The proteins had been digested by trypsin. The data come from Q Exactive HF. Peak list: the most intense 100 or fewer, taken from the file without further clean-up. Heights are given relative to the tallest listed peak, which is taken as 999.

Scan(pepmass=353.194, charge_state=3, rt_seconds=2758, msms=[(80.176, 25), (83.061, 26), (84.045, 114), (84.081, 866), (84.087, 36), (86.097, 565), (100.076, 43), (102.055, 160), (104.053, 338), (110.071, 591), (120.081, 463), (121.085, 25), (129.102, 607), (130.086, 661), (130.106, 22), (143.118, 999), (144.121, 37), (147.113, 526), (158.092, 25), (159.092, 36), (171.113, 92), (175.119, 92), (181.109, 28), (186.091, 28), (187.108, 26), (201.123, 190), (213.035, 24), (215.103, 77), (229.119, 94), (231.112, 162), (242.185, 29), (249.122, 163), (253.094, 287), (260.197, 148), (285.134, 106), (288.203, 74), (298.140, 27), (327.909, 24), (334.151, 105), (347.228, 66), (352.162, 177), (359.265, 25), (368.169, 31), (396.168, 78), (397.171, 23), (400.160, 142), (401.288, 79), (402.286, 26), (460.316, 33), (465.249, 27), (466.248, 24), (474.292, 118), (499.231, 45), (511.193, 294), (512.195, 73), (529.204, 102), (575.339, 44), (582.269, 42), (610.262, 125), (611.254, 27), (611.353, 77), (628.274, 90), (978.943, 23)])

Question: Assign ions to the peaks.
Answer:
y1 147.11
y2 260.20
y3 359.27
y4 474.29
y5 611.35
b2 171.11
y1-H2O 129.10
y1-NH3 130.09
y2-H2O 242.19
a2 143.12
internal DV-CO 187.11
internal VE-CO 201.12
internal DV 215.10
internal VE 229.12
internal HD 253.09
internal FH 285.13
internal HDV 352.16
internal FHD 400.16
internal HDVL 465.25
internal FHDV 499.23
internal EFHD 529.20
imm. E-H2O 84.05
imm. K-NH3 84.08
imm. L/I 86.10
imm. E 102.06
imm. H 110.07
imm. F 120.08
imm. F M+1 121.09
y1-H2O M+1 130.11
a2 M+1 144.12

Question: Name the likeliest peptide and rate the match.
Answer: AVEFHDVLK
Reliability: firm
Lower-ranked matches: -

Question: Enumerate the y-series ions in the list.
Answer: y1, y2, y3, y4 and y5.

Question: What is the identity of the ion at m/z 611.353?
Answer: What appears at m/z 611.353 is y5, namely the last 5 residues (HDVLK), charge 1+.

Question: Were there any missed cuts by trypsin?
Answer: It has none.

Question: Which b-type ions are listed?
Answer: b2.